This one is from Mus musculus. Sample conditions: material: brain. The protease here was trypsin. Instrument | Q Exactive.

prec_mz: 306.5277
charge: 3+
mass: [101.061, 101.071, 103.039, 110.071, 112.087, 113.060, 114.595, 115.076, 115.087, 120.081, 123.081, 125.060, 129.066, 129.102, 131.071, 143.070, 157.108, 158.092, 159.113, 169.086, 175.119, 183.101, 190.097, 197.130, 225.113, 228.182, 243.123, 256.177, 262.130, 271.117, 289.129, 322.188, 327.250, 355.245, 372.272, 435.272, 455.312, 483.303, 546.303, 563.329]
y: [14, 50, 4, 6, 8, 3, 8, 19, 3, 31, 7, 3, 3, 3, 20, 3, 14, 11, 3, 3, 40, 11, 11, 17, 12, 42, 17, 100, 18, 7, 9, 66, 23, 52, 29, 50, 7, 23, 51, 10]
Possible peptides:
  RVVQIFR [0.99]
PTMs: none; Precursor error: +0.7 ppm; Share of listed intensity explained: 71%; Cleavages seen: 5 of 6; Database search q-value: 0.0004; Observed mass: 916.561 Da; Stretches of unproven order: R1-V2
Matched peaks:
175.12 y1+ +R
322.19 y2+ +F
435.27 y3+ +I
563.33 y4+ +Q
256.18 b2+ +RV
355.25 b3+ +V
483.30 b4+ +Q
157.11 y1-H2O+
158.09 y1-NH3+
546.30 y4-NH3+
120.08 b2-NH3++
228.18 a2+
327.25 a3+
455.31 a4+
101.07 imm(Q)
112.09 imm(R-NH3)